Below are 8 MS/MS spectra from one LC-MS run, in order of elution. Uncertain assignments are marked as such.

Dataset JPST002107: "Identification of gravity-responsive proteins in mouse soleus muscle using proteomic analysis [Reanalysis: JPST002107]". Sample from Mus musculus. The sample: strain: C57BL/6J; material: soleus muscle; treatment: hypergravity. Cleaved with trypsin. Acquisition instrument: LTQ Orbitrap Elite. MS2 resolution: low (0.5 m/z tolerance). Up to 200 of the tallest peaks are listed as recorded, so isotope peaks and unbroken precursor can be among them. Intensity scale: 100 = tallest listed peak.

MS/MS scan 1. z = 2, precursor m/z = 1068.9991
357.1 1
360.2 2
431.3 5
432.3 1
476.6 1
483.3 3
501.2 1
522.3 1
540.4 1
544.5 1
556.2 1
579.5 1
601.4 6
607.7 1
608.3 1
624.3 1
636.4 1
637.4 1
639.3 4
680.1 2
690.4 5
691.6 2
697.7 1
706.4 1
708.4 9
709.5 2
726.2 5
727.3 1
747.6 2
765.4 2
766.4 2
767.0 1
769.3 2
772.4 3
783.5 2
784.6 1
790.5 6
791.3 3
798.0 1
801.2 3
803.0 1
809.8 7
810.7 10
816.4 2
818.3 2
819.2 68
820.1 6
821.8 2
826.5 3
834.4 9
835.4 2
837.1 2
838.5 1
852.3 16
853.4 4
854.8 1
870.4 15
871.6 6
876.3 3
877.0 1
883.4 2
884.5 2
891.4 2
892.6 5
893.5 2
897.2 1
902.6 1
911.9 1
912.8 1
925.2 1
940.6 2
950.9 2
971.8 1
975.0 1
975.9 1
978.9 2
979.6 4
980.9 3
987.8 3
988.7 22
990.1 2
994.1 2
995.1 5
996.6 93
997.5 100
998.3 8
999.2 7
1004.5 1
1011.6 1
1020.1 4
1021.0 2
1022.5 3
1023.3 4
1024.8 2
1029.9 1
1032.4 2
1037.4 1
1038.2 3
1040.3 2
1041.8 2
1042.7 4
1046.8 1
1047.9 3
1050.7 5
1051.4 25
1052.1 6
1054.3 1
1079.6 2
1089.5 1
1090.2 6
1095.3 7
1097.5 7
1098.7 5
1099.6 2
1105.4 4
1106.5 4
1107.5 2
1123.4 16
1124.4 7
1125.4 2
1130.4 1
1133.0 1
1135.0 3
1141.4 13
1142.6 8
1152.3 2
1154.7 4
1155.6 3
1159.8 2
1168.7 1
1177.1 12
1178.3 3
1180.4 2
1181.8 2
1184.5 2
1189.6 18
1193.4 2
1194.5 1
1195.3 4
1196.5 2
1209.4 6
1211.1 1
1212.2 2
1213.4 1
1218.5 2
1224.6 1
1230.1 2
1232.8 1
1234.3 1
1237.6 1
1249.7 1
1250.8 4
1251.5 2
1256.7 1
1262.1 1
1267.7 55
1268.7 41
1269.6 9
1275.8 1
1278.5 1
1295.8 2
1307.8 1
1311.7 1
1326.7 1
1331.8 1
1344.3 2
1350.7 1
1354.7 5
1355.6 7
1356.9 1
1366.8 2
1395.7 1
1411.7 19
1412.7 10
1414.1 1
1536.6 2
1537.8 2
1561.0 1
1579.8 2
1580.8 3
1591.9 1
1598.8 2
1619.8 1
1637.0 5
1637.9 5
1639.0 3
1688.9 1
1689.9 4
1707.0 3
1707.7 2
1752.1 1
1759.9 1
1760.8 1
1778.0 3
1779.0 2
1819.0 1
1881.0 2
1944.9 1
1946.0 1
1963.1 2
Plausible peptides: not identified

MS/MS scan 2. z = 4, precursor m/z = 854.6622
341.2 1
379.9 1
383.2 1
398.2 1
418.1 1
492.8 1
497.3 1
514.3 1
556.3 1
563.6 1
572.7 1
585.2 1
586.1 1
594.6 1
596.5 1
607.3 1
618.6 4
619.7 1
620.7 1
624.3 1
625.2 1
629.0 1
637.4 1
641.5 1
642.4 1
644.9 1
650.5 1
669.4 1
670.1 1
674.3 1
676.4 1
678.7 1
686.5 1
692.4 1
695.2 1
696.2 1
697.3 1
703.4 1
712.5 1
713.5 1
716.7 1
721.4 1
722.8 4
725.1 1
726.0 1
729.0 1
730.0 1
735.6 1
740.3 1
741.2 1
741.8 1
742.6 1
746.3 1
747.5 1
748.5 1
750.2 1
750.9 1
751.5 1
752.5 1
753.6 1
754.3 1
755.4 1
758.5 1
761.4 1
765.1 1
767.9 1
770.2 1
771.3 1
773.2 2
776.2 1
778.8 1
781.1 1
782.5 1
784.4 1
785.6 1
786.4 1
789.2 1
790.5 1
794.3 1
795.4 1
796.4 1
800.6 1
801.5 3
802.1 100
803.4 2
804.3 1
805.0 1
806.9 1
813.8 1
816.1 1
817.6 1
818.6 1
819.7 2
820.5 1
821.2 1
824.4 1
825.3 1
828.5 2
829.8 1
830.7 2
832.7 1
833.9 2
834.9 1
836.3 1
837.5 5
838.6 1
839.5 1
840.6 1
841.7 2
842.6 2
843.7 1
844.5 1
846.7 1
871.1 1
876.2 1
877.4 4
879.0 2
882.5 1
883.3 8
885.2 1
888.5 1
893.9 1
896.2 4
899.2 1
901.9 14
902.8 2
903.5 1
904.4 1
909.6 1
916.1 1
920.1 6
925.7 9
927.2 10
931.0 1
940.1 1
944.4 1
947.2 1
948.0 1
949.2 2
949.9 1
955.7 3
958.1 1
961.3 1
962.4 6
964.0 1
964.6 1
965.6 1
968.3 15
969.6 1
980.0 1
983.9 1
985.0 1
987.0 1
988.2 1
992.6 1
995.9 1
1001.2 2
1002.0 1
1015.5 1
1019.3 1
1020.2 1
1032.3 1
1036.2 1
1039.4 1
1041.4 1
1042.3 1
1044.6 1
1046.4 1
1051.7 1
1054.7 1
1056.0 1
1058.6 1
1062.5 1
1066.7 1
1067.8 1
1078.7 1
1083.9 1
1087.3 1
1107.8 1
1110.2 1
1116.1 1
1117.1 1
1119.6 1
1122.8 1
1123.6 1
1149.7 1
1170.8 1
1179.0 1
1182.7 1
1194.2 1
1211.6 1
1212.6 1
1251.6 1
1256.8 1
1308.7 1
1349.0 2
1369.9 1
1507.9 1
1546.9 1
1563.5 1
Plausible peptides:
1) GNDGAVGAAGP[Oxidation]P[Oxidation]GPTGPTGPP[Oxidation]GFP[Oxidation]GAVGAKGEAGPQGAR: 0.10
2) GNDGAVGAAGPP[Oxidation]GP[Oxidation]TGPTGPP[Oxidation]GFP[Oxidation]GAVGAKGEAGPQGAR: 0.10
3) GNDGAVGAAGPP[Oxidation]GPTGP[Oxidation]TGPP[Oxidation]GFP[Oxidation]GAVGAKGEAGPQGAR: 0.05
4) something else: 0.75
The doubt is over which residue is modified.
What each peak is, taking the likeliest candidate: 618.6 (y20^3+), 883.3 (b11), 901.9 (y30^3+), 925.7 (y31^3+), 927.2 (y20^2+), 949.2 (y32^3+), 955.7 (y21^2+), 968.3 (y33^3+ or a12), 1001.2 (y34^3+)

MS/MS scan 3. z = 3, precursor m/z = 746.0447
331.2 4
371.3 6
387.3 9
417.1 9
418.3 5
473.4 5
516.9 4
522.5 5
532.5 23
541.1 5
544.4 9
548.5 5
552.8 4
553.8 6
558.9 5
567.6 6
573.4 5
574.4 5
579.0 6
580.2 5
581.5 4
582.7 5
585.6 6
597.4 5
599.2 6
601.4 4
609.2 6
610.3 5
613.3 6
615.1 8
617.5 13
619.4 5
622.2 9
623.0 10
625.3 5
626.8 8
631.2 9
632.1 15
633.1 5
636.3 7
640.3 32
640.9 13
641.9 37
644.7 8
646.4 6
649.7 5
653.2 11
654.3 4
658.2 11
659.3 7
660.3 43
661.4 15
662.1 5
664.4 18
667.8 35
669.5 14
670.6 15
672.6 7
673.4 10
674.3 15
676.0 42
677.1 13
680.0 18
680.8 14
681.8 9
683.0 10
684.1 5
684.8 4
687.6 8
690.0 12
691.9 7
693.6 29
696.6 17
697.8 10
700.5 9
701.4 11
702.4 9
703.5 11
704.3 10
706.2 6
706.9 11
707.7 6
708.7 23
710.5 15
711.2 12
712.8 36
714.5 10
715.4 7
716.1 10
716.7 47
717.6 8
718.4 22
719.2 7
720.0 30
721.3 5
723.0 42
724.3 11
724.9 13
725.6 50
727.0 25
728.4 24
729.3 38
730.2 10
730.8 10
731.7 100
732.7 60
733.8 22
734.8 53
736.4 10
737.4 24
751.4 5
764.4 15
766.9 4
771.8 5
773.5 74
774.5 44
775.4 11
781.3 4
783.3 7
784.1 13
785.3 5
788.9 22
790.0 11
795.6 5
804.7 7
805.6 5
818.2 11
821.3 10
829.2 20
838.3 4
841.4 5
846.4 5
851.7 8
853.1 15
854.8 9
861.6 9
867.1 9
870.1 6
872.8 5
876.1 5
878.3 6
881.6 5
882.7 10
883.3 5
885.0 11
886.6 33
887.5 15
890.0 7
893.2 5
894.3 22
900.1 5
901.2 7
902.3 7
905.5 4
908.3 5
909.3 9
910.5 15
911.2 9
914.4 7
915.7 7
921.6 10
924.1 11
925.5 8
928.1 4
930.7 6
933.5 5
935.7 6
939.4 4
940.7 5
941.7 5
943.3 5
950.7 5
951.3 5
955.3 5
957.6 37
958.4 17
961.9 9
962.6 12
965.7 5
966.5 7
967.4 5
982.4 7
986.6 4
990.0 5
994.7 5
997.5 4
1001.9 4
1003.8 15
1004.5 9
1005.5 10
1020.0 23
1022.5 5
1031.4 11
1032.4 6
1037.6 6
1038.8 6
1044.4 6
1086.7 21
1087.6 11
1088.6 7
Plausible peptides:
1) TPDHEIQGSK[Carbamidomethyl]EALIQDLER: 0.50
2) TPDHEIQGSKE[Carbamidomethyl]ALIQDLER: 0.05
3) something else: 0.45
The doubt is over which residue is modified.
What each peak is, taking the likeliest candidate: 532.5 (y4), 640.3 (b11^2+), 641.9 (y16^3+), 660.3 (y5), 661.4 (y5 isotope), 676.0 (b12^2+), 712.8 (y18^3+), 773.5 (y6), 774.5 (y6 isotope), 821.3 (b7), 829.2 (y14^2+), 853.1 (b15^2+), 886.6 (y7), 887.5 (y7 isotope), 910.5 (b16^2+), 957.6 (y8), 958.4 (y8 isotope), 1086.7 (y9), 1087.6 (y9 isotope)

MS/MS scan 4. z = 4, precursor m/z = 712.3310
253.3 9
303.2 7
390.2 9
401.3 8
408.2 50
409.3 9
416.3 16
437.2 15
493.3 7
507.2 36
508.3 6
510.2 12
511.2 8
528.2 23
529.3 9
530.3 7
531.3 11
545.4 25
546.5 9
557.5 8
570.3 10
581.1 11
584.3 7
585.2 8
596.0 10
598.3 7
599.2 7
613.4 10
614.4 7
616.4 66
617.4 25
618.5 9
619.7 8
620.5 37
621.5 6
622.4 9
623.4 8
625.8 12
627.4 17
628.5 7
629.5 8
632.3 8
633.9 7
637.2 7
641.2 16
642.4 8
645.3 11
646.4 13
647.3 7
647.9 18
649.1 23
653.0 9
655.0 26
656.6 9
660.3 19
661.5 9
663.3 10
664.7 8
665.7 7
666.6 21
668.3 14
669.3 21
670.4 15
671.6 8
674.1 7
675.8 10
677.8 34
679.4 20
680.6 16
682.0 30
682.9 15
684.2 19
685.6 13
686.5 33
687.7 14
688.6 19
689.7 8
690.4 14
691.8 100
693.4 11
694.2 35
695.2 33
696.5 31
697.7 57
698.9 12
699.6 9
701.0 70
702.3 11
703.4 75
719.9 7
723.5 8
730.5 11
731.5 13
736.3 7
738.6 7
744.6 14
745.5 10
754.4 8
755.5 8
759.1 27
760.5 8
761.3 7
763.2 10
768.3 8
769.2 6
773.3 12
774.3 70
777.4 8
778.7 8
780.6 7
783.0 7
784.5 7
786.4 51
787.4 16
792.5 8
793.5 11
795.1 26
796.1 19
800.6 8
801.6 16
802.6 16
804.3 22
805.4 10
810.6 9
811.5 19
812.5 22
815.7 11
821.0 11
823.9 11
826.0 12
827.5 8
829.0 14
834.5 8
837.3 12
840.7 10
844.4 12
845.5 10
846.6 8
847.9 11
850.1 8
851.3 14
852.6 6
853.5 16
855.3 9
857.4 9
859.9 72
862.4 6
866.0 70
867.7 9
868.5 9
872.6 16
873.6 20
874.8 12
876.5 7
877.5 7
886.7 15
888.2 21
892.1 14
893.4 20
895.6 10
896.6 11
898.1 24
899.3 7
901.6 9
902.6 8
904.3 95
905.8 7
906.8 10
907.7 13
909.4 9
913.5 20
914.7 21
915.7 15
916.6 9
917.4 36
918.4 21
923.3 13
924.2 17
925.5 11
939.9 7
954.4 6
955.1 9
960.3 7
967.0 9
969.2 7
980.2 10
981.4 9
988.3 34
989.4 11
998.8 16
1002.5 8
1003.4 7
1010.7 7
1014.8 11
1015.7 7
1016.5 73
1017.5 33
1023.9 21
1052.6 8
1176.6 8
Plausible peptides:
1) HDC[Carbamidomethyl]DLLREQYEEEQE[Carbamidomethyl]AKAELQR: 0.35
2) HDC[Carbamidomethyl]DLLREQYEEEQEAK[Carbamidomethyl]AELQR: 0.20
3) HDC[Carbamidomethyl]DLLREQYEEE[Carbamidomethyl]QEAKAELQR: 0.15
4) HDC[Carbamidomethyl]DLLRE[Carbamidomethyl]QYEEEQEAKAELQR: 0.05
5) something else: 0.25
The doubt is over which residue is modified.
What each peak is, taking the likeliest candidate: 303.2 (y2), 416.3 (y3), 545.4 (y4), 546.5 (y4 isotope), 598.3 (y5-H2O), 616.4 (y5), 617.4 (y5 isotope), 641.2 (b5), 642.4 (b5 isotope), 694.2 (y11^2+), 744.6 (y6 or b17^3+), 754.4 (b6), 759.1 (y12^2+), 795.1 (b12^2+), 904.3 (y14^2+), 969.2 (y15^2+), 1016.5 (b15^2+)

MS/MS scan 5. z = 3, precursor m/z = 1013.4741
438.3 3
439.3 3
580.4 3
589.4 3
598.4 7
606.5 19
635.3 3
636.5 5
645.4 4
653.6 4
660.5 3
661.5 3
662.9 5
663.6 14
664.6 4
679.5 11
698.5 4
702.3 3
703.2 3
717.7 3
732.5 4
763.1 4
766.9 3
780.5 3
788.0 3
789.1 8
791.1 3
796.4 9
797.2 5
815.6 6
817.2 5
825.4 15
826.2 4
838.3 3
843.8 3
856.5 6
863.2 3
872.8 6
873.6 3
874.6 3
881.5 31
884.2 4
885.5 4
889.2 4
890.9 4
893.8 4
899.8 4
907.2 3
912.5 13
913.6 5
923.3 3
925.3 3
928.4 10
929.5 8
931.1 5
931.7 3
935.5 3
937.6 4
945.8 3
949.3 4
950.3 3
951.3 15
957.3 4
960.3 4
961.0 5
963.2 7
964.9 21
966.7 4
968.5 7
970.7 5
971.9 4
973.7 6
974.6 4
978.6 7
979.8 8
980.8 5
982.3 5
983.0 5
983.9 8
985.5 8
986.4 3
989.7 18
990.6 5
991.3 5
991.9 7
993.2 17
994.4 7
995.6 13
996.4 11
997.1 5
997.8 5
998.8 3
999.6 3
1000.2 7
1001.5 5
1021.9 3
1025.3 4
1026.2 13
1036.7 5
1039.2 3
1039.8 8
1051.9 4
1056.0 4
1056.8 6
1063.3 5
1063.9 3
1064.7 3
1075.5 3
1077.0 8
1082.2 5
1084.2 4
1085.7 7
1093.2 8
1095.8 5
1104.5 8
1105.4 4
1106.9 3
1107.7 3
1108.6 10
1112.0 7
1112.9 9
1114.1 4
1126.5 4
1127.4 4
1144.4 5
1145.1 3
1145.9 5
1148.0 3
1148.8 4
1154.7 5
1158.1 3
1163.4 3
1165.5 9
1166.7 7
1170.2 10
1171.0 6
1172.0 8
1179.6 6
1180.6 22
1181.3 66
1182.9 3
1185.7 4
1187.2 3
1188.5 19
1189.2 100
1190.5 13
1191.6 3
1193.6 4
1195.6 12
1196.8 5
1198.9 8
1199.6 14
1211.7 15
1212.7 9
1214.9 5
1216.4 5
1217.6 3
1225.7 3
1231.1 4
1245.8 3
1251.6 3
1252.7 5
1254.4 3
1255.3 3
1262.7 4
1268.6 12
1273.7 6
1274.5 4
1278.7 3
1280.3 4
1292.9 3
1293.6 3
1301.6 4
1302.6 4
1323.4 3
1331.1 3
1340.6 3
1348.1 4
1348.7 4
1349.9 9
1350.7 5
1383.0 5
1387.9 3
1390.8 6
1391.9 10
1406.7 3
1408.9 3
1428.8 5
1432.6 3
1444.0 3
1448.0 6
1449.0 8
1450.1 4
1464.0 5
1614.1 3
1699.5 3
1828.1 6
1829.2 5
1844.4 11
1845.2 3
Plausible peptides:
1) GLP[Oxidation]GPPGAP[Oxidation]GPQGFQGPPGEP[Oxidation]GEPGGSGPMGPR: 0.15
2) GLP[Oxidation]GPP[Oxidation]GAPGPQGFQGPPGEP[Oxidation]GEPGGSGPMGPR: 0.10
3) something else: 0.75
The doubt is over which residue is modified.
What each peak is, taking the likeliest candidate: 438.3 (b5), 606.5 (y13^2+), 663.6 (b8), 664.6 (b8 isotope), 796.4 (y17^2+), 912.5 (y10), 913.6 (y10 isotope), 1112.9 (b24^2+), 1188.5 (y25^2+), 1211.7 (y13), 1212.7 (y13 isotope), 1262.7 (b14), 1349.9 (y29^2+), 1390.8 (b15)

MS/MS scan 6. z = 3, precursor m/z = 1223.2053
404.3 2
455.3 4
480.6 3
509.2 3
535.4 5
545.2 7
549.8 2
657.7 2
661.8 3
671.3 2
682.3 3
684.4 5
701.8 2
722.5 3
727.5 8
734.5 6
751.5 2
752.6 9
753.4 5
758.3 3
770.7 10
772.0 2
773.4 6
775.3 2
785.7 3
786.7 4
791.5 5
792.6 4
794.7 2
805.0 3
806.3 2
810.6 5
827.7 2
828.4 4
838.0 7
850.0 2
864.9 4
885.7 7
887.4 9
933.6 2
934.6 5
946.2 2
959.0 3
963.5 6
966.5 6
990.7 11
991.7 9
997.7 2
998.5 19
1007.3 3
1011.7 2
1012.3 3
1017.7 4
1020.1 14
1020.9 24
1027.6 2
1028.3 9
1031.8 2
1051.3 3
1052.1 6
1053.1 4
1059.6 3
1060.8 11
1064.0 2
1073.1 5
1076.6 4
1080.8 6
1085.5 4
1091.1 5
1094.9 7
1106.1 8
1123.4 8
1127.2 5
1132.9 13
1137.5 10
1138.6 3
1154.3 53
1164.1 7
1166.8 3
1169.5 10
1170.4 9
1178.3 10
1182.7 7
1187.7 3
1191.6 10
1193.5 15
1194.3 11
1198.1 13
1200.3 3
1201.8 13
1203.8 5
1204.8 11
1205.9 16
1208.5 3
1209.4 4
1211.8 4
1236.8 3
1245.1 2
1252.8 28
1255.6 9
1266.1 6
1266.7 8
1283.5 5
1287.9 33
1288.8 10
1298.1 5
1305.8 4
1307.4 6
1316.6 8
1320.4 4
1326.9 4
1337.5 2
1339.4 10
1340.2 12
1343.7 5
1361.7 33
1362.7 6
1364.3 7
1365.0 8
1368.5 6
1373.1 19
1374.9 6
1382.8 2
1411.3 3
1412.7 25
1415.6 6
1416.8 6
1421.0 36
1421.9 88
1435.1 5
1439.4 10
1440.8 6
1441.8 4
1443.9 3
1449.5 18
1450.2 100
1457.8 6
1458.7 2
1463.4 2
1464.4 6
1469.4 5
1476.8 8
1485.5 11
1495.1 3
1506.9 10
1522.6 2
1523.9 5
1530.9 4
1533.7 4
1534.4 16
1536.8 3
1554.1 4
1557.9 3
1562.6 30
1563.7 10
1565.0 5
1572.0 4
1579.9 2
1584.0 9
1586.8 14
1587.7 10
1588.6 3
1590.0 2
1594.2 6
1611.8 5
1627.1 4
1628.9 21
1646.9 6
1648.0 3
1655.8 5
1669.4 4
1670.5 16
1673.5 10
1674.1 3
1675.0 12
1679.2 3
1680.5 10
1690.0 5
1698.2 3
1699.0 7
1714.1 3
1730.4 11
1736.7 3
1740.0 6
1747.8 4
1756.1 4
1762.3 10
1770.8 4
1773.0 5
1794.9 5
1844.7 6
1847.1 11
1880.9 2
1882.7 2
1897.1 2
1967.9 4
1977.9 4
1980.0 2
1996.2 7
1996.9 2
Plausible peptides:
1) GSQGSQGPAGPP[Oxidation]GPP[Oxidation]GPP[Oxidation]GPP[Oxidation]GVSGGGYDFGFEGDFYR: 0.30
2) something else: 0.70
What each peak is: 770.7 (b9), 827.7 (b10), 933.6 (y7), 990.7 (y8), 991.7 (y8 isotope), 1020.9 (y19^2+), 1137.5 (y9), 1138.6 (y9 isotope), 1154.3 (y22^2+), 1191.6 (b14), 1252.8 (y10), 1287.9 (y25^2+), 1361.7 (b16), 1362.7 (b16 isotope), 1421.0 (y28^2+), 1485.5 (y30^2+), 1562.6 (y32^2+), 1572.0 (b18), 1586.8 (y14), 1587.7 (y14 isotope), 1628.9 (b19), 1762.3 (y36^2+), 1773.0 (y16)

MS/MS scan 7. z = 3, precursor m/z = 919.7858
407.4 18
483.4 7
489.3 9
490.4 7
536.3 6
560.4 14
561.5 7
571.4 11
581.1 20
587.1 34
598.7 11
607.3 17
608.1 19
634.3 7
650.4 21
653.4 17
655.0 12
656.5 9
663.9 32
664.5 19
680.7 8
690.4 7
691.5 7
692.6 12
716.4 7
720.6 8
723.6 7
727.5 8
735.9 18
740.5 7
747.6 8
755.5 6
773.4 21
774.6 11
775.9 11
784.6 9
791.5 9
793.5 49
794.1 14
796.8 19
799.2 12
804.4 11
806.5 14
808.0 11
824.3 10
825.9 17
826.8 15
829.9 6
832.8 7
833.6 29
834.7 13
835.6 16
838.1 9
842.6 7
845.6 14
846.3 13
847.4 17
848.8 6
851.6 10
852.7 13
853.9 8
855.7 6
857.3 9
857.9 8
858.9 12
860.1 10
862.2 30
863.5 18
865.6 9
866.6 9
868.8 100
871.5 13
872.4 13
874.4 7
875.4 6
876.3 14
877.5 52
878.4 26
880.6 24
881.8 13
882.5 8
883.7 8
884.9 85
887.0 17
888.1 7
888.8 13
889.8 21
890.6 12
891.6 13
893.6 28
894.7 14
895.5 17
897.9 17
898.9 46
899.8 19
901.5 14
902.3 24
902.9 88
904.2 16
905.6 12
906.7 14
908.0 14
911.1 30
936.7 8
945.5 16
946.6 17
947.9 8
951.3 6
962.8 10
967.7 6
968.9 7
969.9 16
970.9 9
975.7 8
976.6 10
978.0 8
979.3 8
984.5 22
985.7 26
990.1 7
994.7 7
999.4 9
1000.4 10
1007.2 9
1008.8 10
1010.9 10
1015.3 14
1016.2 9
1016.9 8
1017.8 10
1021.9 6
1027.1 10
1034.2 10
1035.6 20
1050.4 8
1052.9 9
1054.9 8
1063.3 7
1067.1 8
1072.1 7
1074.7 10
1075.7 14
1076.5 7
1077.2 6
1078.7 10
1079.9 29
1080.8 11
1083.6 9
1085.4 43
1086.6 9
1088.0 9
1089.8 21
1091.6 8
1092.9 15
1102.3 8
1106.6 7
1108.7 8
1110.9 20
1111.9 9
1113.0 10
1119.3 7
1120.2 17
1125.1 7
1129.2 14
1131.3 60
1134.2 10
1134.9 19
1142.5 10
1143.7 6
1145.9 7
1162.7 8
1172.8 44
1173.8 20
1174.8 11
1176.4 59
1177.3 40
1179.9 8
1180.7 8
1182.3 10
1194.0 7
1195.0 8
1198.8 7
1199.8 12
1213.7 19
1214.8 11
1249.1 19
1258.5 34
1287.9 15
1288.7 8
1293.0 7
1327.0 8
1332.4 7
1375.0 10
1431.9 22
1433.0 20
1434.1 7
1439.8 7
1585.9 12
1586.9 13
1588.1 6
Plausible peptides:
1) YYRSPW[Dioxidation]EQAIGSDPELLEALYPK: 0.80
2) something else: 0.20
What each peak is: 407.4 (y3), 483.4 (b3), 587.1 (y10^2+), 663.9 (b10^2+), 692.6 (b11^2+), 716.4 (y13^2+), 720.6 (y6), 735.9 (b12^2+), 793.5 (b13^2+), 833.6 (y7), 834.7 (y7 isotope), 906.7 (b15^2+), 946.6 (y8), 1075.7 (y9), 1076.5 (y9 isotope), 1142.5 (b8), 1172.8 (y10), 1173.8 (y10 isotope), 1176.4 (b20^2+), 1213.7 (b9), 1214.8 (b9 isotope), 1431.9 (y13), 1433.0 (y13 isotope), 1585.9 (b13), 1586.9 (b13 isotope)

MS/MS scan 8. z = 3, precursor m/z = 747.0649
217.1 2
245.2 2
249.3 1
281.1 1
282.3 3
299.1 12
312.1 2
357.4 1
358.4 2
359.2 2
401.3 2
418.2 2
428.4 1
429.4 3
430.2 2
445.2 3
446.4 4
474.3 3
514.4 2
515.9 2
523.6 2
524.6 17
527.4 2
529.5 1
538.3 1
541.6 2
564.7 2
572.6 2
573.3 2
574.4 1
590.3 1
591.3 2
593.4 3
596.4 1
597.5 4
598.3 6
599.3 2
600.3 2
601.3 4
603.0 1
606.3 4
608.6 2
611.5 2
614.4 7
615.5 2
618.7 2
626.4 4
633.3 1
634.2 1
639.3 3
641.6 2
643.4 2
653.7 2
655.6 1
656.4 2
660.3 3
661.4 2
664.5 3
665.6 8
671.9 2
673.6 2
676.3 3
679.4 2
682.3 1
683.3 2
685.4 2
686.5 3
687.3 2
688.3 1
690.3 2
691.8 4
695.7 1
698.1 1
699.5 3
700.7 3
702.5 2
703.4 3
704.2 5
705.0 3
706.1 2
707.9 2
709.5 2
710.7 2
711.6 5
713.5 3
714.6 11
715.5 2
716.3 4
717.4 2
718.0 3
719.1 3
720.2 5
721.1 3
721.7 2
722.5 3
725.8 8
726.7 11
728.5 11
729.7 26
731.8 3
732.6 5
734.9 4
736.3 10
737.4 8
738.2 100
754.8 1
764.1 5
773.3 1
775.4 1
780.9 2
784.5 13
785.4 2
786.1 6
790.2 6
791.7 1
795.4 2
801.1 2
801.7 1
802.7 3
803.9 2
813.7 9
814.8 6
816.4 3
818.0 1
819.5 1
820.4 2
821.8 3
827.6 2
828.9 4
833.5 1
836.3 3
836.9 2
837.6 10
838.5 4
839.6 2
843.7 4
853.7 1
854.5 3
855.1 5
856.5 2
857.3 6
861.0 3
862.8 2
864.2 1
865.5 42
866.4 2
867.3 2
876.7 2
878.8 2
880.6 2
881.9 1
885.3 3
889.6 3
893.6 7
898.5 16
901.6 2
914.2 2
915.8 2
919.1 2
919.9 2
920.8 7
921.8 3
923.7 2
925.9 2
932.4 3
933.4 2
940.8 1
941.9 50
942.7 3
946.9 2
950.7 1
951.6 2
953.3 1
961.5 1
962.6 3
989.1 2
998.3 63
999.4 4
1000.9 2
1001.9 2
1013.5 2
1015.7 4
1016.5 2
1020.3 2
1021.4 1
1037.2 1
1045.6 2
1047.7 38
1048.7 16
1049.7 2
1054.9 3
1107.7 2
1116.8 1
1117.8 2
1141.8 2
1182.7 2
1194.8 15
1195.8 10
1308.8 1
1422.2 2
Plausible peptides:
1) MLISSED[Carbamidomethyl]VLHSWAVPSLGLK: 0.35
2) MLISSE[Carbamidomethyl]DVLHSWAVPSLGLK: 0.20
3) MLISSEDVLH[Carbamidomethyl]SWAVPSLGLK: 0.15
4) something else: 0.30
The doubt is over which residue is modified.
What each peak is, taking the likeliest candidate: 245.2 (b2), 358.4 (b3), 445.2 (b4), 614.4 (y6), 615.5 (y6 isotope), 713.5 (y7), 728.5 (b12^2+), 784.5 (y8), 785.4 (y8 isotope), 813.7 (b14^2+), 898.5 (y16^2+), 932.4 (b8), 933.4 (b8 isotope), 941.9 (y17^2+), 998.3 (y18^2+), 1194.8 (y11), 1195.8 (y11 isotope)